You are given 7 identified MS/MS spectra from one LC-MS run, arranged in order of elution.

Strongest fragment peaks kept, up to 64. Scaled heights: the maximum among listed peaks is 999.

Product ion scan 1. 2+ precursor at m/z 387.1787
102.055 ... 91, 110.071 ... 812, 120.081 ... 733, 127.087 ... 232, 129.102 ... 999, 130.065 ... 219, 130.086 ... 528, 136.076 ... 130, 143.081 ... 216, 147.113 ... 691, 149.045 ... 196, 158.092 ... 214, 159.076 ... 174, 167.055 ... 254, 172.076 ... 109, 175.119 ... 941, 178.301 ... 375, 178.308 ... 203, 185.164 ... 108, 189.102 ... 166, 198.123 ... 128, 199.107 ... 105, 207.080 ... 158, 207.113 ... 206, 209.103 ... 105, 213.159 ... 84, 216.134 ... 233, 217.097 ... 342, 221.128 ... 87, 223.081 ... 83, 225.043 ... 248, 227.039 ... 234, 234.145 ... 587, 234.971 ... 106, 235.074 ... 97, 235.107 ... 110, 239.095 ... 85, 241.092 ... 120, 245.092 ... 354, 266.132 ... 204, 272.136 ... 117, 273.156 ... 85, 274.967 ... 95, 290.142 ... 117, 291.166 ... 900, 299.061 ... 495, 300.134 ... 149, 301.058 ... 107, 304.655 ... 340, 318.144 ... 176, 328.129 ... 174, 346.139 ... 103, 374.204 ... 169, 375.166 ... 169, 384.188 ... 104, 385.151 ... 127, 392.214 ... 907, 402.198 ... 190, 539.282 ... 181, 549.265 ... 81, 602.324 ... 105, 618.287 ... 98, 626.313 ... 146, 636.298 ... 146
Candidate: M[Oxidation]SFTGSK
Probability correct: 99%
Next best: none
What each peak is: Imm-F 120.081 | y1-H2O 129.102 | y1-NH3 130.086 | y1 147.113 | a2 207.080 | y2-H2O 216.134 | y2 234.145 | b2 235.074 | y3-H2O 273.156 | y3 291.166 | y6-H2O++ 304.655 | b3-CH4SO 318.144 | y4-H2O 374.204 | y4 392.214 | y5 539.282 | y6 626.313

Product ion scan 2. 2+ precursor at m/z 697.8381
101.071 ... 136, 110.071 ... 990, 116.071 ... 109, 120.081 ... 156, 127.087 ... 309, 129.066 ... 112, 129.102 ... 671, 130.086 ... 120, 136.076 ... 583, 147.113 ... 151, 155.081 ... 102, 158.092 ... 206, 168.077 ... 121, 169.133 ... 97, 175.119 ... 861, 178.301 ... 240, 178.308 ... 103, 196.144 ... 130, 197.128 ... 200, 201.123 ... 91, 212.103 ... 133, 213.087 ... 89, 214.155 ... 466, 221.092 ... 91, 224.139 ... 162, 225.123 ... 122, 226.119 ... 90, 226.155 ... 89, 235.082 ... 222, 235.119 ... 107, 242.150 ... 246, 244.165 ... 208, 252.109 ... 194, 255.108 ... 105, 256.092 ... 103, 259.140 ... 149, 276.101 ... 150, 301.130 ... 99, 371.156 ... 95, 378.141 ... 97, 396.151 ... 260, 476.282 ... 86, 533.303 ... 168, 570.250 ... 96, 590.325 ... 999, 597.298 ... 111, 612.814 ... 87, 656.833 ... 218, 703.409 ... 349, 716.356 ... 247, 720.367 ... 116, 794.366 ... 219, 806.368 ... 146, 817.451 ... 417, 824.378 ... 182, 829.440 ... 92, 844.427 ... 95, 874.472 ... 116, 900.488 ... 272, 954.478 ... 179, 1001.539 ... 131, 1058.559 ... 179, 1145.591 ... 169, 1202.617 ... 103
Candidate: QGSGTM[Oxidation]NLGGSLTR
Probability correct: 90%
Next best: none
What each peak is: a1 101.071 | a2 158.092 | b2-H2O 168.077 | y1 175.119 | b3-H2O 255.108 | b3-NH3 256.092 | y2-NH3 259.140 | y4 476.282 | y5 533.303 | y6 590.325 | y7 703.409 | y8 817.451 | y9-CH4SO 900.488 | y10-CH4SO 1001.539 | y11-CH4SO 1058.559 | y12-CH4SO 1145.591 | y13-CH4SO 1202.617

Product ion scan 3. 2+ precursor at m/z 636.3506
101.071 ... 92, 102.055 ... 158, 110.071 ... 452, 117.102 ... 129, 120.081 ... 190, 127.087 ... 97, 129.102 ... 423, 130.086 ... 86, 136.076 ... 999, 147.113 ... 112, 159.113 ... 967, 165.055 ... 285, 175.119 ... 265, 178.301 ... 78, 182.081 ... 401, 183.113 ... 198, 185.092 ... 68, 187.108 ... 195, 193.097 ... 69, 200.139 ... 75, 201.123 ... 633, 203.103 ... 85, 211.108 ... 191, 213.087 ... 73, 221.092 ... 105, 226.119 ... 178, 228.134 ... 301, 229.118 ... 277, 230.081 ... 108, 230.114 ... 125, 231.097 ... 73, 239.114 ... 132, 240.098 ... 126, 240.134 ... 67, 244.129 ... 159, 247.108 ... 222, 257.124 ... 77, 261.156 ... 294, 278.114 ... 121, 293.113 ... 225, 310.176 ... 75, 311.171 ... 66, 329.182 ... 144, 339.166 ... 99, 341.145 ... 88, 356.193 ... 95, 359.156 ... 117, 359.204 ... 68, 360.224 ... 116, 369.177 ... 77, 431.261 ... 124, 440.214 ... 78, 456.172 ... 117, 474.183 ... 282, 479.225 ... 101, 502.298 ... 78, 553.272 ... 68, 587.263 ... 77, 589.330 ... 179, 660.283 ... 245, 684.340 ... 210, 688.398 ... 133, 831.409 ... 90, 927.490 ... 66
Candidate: EVVQQVSAAVNK
Probability correct: 99%
Next best: none
What each peak is: Imm-Q 101.071 | a1 102.055 | y1-H2O 129.102 | y1-NH3 130.086 | y1 147.113 | a2 201.123 | b2-H2O 211.108 | b2 229.118 | internal SAA 230.114 | y2-NH3 244.129 | y2 261.156 | b3-H2O 310.176 | internal VSAA 329.182 | internal VQQ 356.193 | y3 360.224 | y4 431.261 | y5 502.298 | y6 589.330 | y7 688.398 | y9-NH3 927.490

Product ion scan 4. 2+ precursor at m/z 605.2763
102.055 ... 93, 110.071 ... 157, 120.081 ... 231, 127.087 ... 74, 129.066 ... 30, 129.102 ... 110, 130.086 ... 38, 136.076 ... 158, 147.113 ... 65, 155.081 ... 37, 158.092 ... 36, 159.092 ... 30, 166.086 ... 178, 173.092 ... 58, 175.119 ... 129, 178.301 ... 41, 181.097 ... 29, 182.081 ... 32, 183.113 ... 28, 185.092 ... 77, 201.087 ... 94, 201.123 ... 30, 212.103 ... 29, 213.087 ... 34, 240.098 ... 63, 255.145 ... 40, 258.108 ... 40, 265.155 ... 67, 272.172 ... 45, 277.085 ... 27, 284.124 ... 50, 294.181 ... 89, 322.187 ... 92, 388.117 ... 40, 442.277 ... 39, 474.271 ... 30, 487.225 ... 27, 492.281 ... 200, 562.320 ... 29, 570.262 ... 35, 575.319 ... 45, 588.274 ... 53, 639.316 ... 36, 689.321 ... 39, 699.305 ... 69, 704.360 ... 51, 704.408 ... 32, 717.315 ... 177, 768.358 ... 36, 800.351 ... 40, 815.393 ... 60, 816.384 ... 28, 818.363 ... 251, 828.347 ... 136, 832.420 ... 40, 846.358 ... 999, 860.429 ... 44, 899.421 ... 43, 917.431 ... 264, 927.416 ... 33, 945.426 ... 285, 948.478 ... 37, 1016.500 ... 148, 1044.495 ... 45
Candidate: [Acetyl]-AAEQEM[Oxidation]PTFK
Probability correct: 90%
Next best: none
What each peak is: Imm-E 102.055 | Imm-F 120.081 | y1-H2O 129.102 | y1-NH3 130.086 | y1 147.113 | b2 185.092 | y2 294.181 | y4-H2O 474.271 | y4 492.281 | y5-CH4SO 575.319 | y5 639.316 | y6-CH4SO 704.360 | y6 768.358 | y7-CH4SO 832.420

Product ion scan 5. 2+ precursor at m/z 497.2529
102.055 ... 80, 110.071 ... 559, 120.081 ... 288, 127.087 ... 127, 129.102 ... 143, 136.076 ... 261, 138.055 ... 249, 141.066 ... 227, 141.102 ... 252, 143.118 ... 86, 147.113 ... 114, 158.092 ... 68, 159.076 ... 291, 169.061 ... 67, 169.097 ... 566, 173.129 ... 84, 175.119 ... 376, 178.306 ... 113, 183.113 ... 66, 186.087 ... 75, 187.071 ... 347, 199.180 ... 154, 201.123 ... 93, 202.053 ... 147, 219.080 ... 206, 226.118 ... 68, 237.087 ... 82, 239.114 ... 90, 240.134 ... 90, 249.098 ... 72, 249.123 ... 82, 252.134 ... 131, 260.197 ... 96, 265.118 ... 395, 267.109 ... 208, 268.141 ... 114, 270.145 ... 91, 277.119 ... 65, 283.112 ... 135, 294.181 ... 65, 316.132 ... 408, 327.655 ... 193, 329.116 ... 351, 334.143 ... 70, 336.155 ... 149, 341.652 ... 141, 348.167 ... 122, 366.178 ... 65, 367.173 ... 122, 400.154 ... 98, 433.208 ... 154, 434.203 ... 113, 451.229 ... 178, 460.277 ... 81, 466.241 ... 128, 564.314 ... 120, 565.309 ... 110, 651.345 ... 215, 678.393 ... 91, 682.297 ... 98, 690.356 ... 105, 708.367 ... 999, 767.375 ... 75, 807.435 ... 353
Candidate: GEVGSIFER
Probability correct: 99%
Next best: none
What each peak is: Imm-E 102.055 | Imm-F 120.081 | y1-NH3 158.092 | a2 159.076 | b2-H2O 169.061 | y1 175.119 | b2 187.071 | y3-NH3 434.203 | y3 451.229 | y4 564.314 | y5 651.345 | y6 708.367 | y7 807.435

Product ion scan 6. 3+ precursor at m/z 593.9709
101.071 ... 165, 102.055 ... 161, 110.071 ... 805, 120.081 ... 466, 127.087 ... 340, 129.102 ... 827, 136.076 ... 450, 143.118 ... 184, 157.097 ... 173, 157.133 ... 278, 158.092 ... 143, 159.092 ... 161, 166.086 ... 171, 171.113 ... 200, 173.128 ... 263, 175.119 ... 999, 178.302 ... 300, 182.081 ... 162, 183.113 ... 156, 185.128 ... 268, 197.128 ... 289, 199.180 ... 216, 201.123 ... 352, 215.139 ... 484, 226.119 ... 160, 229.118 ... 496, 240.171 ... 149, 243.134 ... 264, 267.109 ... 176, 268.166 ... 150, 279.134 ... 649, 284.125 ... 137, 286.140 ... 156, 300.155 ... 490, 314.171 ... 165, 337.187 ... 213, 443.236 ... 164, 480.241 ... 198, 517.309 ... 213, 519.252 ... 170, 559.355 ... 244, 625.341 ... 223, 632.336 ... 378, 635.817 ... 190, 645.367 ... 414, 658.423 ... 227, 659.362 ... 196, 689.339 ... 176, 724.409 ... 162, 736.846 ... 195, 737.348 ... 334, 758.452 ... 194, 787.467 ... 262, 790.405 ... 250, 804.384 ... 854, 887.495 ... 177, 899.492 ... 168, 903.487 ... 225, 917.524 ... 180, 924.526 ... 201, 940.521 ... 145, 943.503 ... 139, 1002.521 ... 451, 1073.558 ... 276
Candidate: IDVANNNDHEVLATVR
Probability correct: 90%
Next best: none
What each peak is: Imm-E 102.055 | Imm-H 110.071 | y1-NH3 158.092 | y1 175.119 | a2 201.123 | b2 229.118 | internal DVA 286.140 | y5 559.355 | y6 658.423 | y7 787.467 | y8 924.526

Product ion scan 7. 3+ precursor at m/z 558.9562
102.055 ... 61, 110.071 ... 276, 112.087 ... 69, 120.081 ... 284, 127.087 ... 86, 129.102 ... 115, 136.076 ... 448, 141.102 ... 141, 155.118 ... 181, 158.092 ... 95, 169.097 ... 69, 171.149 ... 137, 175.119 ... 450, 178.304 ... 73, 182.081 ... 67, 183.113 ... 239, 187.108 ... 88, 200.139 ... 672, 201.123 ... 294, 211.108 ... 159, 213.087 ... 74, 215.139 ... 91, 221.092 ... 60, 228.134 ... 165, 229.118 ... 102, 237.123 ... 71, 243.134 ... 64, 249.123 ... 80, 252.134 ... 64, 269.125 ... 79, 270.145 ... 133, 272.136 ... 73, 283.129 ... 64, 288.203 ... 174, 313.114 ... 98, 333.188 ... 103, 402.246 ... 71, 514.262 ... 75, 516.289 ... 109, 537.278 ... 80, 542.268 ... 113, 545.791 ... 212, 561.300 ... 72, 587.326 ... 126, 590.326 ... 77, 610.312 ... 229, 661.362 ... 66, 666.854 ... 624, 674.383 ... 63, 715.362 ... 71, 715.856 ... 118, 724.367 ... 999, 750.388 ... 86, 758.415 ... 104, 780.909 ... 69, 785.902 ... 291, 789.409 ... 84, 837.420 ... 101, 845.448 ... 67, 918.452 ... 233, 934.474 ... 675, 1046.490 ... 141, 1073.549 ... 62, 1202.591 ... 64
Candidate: NLDIERPSYANLNR
Probability correct: 99%
Next best: none
What each peak is: Imm-E 102.055 | Imm-R-NH3 112.087 | Imm-Y 136.076 | y1-NH3 158.092 | y1 175.119 | a2 200.139 | internal LD-CO 201.123 | b2-NH3 211.108 | internal IE-CO 215.139 | b2 228.134 | internal LD 229.118 | internal IE 243.134 | y2-NH3 272.136 | y3 402.246 | internal DIER 514.262 | y4 516.289 | y9-NH3++ 537.278 | y9++ 545.791 | y5 587.326 | y10++ 610.312 | y11++ 666.854 | y12-H2O++ 715.362 | y12-NH3++ 715.856 | y12++ 724.367 | y6 750.388 | y13++ 780.909 | y7 837.420 | y8 934.474 | y9-NH3 1073.549 | y10-NH3 1202.591

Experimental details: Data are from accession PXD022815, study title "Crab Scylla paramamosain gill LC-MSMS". The sample was sourced from Scylla paramamosain. Digestion was done with trypsin. Acquired on Orbitrap Fusion Lumos with HCD.